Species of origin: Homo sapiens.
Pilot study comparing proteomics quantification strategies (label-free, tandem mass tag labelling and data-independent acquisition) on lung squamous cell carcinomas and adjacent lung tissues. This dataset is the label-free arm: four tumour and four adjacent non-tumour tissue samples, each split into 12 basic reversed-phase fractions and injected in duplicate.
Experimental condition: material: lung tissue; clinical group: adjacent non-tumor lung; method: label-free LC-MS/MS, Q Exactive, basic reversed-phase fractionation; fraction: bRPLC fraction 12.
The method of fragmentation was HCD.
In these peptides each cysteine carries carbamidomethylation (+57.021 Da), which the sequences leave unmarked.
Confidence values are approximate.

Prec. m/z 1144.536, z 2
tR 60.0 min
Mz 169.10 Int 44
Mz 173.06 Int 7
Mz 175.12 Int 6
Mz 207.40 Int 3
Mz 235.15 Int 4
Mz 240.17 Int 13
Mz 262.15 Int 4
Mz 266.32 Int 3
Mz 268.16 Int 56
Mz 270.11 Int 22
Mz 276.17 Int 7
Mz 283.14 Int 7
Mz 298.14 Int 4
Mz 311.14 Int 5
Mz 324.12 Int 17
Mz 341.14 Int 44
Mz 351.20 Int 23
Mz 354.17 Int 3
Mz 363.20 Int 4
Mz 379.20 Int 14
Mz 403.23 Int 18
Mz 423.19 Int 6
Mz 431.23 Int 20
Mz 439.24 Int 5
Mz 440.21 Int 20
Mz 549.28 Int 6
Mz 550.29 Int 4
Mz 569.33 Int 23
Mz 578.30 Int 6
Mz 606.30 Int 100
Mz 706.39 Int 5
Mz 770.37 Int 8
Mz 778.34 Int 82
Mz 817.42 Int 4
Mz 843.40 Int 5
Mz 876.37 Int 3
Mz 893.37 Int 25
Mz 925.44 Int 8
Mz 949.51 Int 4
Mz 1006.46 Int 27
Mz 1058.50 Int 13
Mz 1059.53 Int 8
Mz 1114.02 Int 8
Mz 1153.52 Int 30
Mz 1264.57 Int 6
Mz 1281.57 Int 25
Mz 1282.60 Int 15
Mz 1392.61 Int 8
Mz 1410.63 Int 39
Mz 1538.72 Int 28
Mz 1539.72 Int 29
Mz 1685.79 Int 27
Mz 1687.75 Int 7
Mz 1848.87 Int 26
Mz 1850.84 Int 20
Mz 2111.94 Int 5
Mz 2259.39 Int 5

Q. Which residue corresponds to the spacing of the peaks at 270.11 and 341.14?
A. They sit 71.03 apart, and that matches alanine (A) (residue mass 71.04).

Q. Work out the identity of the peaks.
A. {"175.12": "y(1)", "262.15": "y(2)", "363.20": "y(3)", "549.28": "y(4)", "606.30": "y(5)", "778.34": "y(7)", "893.37": "y(8)", "1006.46": "y(9)", "1153.52": "y(10)", "1281.57": "y(11)", "1410.63": "y(12)", "1538.72": "y(13)", "1685.79": "y(14)", "843.40": "y(14)++", "1848.87": "y(15)", "1058.50": "y(18)++", "173.06": "b(1)", "270.11": "b(2)", "341.14": "b(3)", "440.21": "b(4)", "1282.60": "b(10)", "1264.57": "y(11)-NH3", "1392.61": "y(12)-H2O", "169.10": "int. PA", "268.16": "int. PAV", "276.17": "int. FK", "283.14": "int. YF-CO", "311.14": "int. YF", "431.23": "int. PAVY", "439.24": "int. YFK", "578.30": "int. PAVYF", "706.39": "int. PAVYFK", "1539.72": "y(13) M+1"}

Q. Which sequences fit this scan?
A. [Carbamyl]-EPAVYFKEQFLDGDGWTSR
Match confidence: 99%
Could also be: none

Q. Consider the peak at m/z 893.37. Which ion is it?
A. The ion observed at m/z 893.37 is y(8). It represents the last 8 residues (DGDGWTSR), charge 1+.

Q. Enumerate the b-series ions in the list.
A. b1, b2, b3, b4 and b10.